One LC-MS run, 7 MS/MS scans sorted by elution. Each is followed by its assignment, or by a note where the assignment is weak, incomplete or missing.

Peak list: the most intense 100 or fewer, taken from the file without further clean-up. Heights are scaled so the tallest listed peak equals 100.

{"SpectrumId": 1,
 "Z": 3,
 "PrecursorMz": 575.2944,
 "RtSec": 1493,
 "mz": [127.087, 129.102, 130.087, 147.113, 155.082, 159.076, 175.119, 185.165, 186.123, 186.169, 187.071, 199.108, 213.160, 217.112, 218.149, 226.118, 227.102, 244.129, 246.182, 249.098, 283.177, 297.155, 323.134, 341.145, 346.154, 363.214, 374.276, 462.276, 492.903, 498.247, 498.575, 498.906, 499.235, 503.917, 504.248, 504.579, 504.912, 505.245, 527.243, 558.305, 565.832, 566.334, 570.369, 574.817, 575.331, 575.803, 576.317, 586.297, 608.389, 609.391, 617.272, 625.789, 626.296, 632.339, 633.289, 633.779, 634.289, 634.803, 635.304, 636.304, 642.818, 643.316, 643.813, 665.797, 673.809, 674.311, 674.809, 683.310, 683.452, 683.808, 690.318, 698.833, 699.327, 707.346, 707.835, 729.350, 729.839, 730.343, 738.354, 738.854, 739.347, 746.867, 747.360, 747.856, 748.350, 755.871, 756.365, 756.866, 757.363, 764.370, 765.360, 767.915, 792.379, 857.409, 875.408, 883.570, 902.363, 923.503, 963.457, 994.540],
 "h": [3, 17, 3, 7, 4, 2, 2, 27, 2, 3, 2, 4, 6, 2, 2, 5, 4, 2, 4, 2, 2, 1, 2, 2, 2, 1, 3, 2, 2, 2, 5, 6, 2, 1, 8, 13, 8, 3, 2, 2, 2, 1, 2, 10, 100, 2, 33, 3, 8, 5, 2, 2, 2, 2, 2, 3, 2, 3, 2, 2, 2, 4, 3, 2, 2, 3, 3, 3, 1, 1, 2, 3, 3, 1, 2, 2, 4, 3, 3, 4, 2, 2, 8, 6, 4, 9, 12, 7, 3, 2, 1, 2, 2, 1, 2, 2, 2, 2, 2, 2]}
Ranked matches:
1. VIPENGPAAQDPHKVK + an aluminium ion in place of three protons (+23.958 Da) (site open) (fairly confident, 90%)
Organism: Mus musculus
Fragment matches:
y1-H2O	129.102
y1-NH3	130.087
y1	147.113
a2	185.165
a2 13C	186.169
b2	213.160
GPA internal	226.118
y2	246.182
GPAA internal	297.155
PEN-H2O internal	323.134
PEN internal	341.145
PHK internal	363.214
y3	374.276
y14^3	504.579
y14^3 13C	504.912
y14^3 13C2	505.245
y11^2	586.297
y5	608.389
y5 13C	609.391
y12-NH3^2	634.803
y12-NH3^2 13C	635.304
y12^2	643.316
y12^2 13C	643.813
y13-H2O^2	698.833
y13-NH3^2	699.327
y13^2	707.835
y14^2	756.365
y14^2 13C	756.866
y14^2 13C2	757.363

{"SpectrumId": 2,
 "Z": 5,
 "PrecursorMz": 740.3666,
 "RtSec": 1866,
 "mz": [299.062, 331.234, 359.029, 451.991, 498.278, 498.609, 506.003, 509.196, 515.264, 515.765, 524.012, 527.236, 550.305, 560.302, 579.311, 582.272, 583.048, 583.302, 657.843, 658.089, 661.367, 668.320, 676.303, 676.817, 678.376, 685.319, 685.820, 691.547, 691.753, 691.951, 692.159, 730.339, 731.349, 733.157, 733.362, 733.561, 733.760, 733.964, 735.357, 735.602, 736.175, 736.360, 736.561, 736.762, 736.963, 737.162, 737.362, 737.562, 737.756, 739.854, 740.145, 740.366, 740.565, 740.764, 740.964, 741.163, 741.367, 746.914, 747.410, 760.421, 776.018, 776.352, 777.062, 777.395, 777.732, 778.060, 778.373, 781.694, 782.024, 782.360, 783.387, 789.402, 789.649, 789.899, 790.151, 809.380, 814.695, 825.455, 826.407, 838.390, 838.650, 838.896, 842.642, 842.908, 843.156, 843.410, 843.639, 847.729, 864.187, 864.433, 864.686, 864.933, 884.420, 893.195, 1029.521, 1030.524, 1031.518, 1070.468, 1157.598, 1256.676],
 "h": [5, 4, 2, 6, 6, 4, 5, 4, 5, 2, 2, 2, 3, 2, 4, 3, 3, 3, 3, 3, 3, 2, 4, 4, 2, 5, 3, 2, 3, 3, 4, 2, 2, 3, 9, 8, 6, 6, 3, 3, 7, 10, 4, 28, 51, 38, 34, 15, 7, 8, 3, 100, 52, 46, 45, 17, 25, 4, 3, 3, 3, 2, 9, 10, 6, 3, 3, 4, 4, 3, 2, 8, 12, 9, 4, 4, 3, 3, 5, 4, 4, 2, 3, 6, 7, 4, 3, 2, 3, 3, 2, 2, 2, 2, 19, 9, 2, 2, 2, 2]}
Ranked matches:
1. EDGNKPGKEDGNKPGKEDGN[Ammonia-loss]GVHVVKPGDTVNDIAK (doubtful, 15%)
2. EDGN[Ammonia-loss]KPGKEDGNKPGKEDGNGVHVVKPGDTVNDIAK (doubtful, 10%)
3. EDGNKPGKEDGN[Ammonia-loss]KPGKEDGNGVHVVKPGDTVNDIAK (doubtful, 5%)
The site of the modification is ambiguous.
Fragment matches, taking the likeliest candidate:
y3	331.234
y14^3	498.278
y14^3 13C	498.609
y10^2	515.264
y10^2 13C	515.765
b10-NH3^2	527.236
y16^3	550.305
y5	560.302
y11^2	579.311
b13-H2O^2	676.303
b13-NH3^2	676.817
y13^2	678.376
b13^2	685.319
b13^2 13C	685.820
precursor-H2O^5	736.762
precursor-NH3^5	736.963
precursor-NH3^5 13C	737.162
precursor-NH3^5 13C2	737.362
precursor-NH3^5 13C3	737.562
precursor^5	740.366
precursor^5 13C	740.565
precursor^5 13C2	740.764
precursor^5 13C3	740.964
y14^2	746.914
y14^2 13C	747.410
y7	760.421
y23^3	777.062
y23^3 13C	777.395
y23^3 13C2	777.732
y23^3 13C3	778.060
b23^3	781.694
b23^3 13C	782.024
b23^3 13C2	782.360
b8-NH3	809.380
b8	826.407
b25^3	847.729
y10	1029.521
y10 13C	1030.524
b10	1070.468
y11	1157.598
y12	1256.676

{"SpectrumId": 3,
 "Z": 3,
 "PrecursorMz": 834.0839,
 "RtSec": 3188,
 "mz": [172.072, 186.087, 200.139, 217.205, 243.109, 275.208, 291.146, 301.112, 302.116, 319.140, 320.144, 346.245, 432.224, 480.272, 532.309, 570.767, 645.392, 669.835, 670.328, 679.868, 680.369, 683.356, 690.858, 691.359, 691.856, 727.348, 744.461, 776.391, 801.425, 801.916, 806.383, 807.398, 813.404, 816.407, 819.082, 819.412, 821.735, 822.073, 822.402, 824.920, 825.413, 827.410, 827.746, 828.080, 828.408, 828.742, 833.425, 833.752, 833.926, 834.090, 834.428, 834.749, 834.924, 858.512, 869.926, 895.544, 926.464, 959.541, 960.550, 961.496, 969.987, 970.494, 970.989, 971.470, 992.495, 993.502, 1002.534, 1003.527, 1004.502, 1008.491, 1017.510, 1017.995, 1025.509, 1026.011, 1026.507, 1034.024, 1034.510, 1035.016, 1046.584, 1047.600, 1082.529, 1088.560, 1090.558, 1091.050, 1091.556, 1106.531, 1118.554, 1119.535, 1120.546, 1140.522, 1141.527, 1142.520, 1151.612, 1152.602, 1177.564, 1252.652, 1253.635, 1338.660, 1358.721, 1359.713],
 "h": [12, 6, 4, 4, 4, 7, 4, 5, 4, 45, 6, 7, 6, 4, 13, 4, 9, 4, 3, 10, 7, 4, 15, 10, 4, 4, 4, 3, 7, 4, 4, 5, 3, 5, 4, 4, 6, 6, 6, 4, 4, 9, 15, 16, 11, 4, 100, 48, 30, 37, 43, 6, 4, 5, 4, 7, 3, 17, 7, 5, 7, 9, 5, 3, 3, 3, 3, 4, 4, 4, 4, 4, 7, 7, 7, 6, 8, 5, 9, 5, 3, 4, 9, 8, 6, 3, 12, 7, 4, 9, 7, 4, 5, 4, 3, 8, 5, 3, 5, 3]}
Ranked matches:
1. NGFIQSLKDDPSQSTNVLGEAKK and an aluminium ion in place of three protons (+23.958 Da), position not fixed by the fragments (fairly confident, 90%)
Organism: Staphylococcus aureus
Fragment matches:
b2	172.072
y2	275.208
a3	291.146
b3	319.140
b3 13C	320.144
y3	346.245
b4	432.224
y5	532.309
y6	645.392
y13^2	679.868
y13^2 13C	680.369
y7	744.461
y8	858.512
b9	1003.527
y10	1046.584
b22^2	1177.564
y13	1358.721
y13 13C	1359.713

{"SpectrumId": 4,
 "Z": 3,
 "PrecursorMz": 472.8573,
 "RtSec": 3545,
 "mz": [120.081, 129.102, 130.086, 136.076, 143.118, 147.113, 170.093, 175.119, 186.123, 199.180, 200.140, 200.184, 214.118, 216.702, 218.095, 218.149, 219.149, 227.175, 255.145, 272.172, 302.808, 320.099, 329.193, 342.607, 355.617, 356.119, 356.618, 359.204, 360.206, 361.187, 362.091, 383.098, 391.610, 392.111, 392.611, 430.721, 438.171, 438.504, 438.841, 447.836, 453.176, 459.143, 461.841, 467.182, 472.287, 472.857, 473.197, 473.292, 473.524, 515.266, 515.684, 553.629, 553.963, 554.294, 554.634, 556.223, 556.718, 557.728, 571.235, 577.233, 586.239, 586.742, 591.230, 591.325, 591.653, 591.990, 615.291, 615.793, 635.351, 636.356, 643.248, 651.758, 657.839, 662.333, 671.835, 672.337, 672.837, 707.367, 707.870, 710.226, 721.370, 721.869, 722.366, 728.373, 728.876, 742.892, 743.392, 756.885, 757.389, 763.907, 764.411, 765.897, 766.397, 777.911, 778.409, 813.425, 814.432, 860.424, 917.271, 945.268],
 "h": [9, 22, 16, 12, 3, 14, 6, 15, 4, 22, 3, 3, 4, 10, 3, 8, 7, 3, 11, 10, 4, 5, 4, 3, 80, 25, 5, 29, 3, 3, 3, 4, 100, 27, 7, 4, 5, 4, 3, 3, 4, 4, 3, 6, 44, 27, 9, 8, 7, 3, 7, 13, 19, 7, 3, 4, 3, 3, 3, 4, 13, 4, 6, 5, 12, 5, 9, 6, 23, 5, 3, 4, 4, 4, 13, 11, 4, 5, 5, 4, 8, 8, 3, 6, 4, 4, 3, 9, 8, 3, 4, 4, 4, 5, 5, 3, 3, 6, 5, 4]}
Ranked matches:
1. NMGYYDYISPR + a calcium ion in place of two protons (+37.947 Da) (site open) (fairly confident, 90%)
Organism: Mus musculus
Fragment matches:
Y immonium	136.076
y1	175.119
a2	218.095
y2-NH3	255.145
y2	272.172
y3	359.204
y3 13C	360.206
precursor-NH3^3	467.182
precursor^3	472.857
y8^2	557.728
y9-H2O^2	577.233
y9^2	586.239
y9^2 13C	586.742
y5	635.351
y5 13C	636.356
y10-NH3^2	643.248
y10^2	651.758
b7	945.268

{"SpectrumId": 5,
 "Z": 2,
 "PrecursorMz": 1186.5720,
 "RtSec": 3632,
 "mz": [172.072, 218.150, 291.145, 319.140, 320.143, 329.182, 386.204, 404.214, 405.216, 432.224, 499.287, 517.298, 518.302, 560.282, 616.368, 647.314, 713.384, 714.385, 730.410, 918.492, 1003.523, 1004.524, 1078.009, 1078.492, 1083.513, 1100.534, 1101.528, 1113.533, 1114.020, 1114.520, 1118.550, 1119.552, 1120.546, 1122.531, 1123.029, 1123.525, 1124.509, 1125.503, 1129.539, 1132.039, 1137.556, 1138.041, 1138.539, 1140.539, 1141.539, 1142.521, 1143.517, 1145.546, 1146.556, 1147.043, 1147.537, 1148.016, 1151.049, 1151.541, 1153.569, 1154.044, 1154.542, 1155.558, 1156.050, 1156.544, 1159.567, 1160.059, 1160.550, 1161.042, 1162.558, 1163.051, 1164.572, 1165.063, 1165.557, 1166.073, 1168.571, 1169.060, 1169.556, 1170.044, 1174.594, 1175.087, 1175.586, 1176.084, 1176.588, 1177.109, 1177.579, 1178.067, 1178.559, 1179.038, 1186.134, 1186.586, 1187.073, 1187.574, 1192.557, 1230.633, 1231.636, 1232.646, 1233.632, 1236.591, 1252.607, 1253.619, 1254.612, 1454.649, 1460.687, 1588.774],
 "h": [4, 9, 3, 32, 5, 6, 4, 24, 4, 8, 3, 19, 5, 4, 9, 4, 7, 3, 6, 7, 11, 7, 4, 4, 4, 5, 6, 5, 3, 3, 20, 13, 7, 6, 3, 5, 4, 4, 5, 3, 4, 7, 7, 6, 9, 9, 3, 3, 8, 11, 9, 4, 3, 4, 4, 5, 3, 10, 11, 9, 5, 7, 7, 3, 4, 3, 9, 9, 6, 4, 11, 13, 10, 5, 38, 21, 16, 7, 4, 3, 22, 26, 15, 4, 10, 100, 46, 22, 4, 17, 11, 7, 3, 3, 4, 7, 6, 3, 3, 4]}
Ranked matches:
1. NGFIQSLKDDPSQSTNVLGEAK plus an aluminium ion in place of three protons (+23.958 Da), site not determined (fairly confident, 90%)
Organism: Staphylococcus aureus
Fragment matches:
b2	172.072
y2	218.150
a3	291.145
b3	319.140
b3 13C	320.143
y3-H2O	329.182
y4-H2O	386.204
y4	404.214
y4 13C	405.216
b4	432.224
y5-H2O	499.287
y5	517.298
y5 13C	518.302
b5	560.282
y6	616.368
b6	647.314
y7-NH3	713.384
y7-NH3 13C	714.385
y7	730.410
y9	918.492
b9	1003.523
b9 13C	1004.524
y21^2	1129.539
y12	1230.633
y12 13C	1231.636
y12 13C2	1232.646
b13	1454.649

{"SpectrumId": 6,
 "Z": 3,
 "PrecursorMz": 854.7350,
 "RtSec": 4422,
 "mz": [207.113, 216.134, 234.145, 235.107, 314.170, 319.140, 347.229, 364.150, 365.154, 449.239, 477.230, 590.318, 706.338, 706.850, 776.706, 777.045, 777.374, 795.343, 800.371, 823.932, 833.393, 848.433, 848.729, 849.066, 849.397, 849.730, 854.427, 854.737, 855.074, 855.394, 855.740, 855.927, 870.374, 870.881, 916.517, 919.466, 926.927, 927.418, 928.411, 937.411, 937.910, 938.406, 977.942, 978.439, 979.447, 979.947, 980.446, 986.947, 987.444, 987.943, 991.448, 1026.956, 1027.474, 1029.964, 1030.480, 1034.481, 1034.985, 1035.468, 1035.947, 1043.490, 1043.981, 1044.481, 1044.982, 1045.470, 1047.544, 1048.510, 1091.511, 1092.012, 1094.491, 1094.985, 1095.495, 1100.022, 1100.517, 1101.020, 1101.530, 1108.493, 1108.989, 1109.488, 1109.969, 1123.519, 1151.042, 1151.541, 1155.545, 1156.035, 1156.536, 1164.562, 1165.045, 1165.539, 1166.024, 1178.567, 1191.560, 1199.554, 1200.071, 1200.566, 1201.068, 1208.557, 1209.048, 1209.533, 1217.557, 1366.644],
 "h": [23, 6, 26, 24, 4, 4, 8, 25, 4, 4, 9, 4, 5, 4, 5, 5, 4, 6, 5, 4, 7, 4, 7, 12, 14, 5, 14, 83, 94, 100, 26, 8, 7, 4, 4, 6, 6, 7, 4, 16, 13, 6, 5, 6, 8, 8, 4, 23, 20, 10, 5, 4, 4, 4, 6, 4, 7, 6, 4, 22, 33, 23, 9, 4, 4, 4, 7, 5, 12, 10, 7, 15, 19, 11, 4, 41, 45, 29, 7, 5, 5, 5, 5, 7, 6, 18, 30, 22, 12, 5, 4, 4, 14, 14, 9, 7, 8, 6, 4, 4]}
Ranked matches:
1. YAELLVSQGVVNQPEYEEEISK, carrying a calcium ion in place of two protons (+37.947 Da) at an undetermined site (fairly confident, 90%)
Organism: Mus musculus
Fragment matches:
a2	207.113
y2-H2O	216.134
y2	234.145
b2	235.107
AEL internal	314.170
y3	347.229
b3	364.150
b3 13C	365.154
a4	449.239
b4	477.230
b5	590.318
y20^3	776.706
y20^3 13C	777.045
y20^3 13C2	777.374
precursor-H2O^3	848.729
precursor-NH3^3	849.066
precursor-NH3^3 13C	849.397
precursor-NH3^3 13C2	849.730
precursor^3	854.737
precursor^3 13C	855.074
y16^2	937.411
y16^2 13C	937.910
y16^2 13C2	938.406
y17-H2O^2	977.942
y17-NH3^2	978.439
y17^2	986.947
y17^2 13C	987.444
y17^2 13C2	987.943
y18-H2O^2	1034.481
y18-NH3^2	1034.985
y18^2	1043.490
y19-NH3^2	1091.511
y19-NH3^2 13C	1092.012
y19^2	1100.022
y19^2 13C	1100.517
y19^2 13C2	1101.020
y19^2 13C3	1101.530
y20-H2O^2	1155.545
y20^2	1164.562
y21-NH3^2	1191.560
y21^2	1200.071
y21^2 13C	1200.566
y21^2 13C2	1201.068

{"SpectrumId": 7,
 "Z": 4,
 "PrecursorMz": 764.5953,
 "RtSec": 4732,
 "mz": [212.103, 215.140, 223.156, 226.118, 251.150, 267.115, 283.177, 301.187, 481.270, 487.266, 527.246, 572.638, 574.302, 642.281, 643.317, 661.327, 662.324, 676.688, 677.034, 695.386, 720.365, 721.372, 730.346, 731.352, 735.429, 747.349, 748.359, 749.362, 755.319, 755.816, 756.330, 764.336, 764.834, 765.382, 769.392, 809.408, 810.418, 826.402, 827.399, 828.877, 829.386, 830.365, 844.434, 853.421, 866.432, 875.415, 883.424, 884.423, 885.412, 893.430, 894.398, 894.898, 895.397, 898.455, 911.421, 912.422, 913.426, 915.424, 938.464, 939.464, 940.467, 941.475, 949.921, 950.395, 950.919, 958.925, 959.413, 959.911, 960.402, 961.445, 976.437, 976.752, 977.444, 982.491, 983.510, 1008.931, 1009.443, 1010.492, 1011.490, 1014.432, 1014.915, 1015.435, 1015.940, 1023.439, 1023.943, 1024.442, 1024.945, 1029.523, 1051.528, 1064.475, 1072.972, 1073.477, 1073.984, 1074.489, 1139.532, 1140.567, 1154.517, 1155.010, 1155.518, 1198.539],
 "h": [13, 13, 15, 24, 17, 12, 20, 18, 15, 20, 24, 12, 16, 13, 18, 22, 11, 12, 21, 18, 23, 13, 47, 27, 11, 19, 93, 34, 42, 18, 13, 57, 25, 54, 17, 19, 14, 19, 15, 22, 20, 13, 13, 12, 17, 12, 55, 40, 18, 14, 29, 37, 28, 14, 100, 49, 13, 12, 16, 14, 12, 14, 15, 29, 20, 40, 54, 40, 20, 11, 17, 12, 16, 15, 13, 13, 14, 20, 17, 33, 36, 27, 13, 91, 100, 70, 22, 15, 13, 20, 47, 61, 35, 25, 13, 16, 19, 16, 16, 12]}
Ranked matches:
1. SRSGVSSSYVEEMYFAWLENPQSVHK and a calcium ion in place of two protons (+37.947 Da), position not fixed by the fragments (tentative, 40%)
Fragment matches:
NP internal	212.103
PQ internal	226.118
b5	487.266
b6	574.302
b7-H2O	643.317
b7	661.327
y6	695.386
a8	720.365
a8 13C	721.372
b8-H2O	730.346
b8-H2O 13C	731.352
y12^2	747.349
b8	748.359
b8 13C	749.362
y13^2	828.877
y13^2 13C	829.386
a9	883.424
a9 13C	884.423
y14^2	894.398
y14^2 13C	894.898
y14^2 13C2	895.397
b9	911.421
b9 13C	912.422
b9 13C2	913.426
y15-H2O^2	949.921
y15-NH3^2	950.395
y15^2	958.925
a10	982.491
b10	1010.492
b10 13C	1011.490
y16-H2O^2	1014.432
y16-NH3^2	1014.915
y16^2	1023.439
y16^2 13C	1023.943
y16^2 13C2	1024.442
y16^2 13C3	1024.945
y17-NH3^2	1064.475
y17^2	1072.972
y17^2 13C	1073.477
y17^2 13C2	1073.984
y17^2 13C3	1074.489
b11	1139.532
y18^2	1154.517
y18^2 13C	1155.010
y18^2 13C2	1155.518

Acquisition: Origin (species): Mus musculus. The proteins underwent trypsin digestion. For these measurements the instrument was Q Exactive HF-X and fragmentation was done by HCD.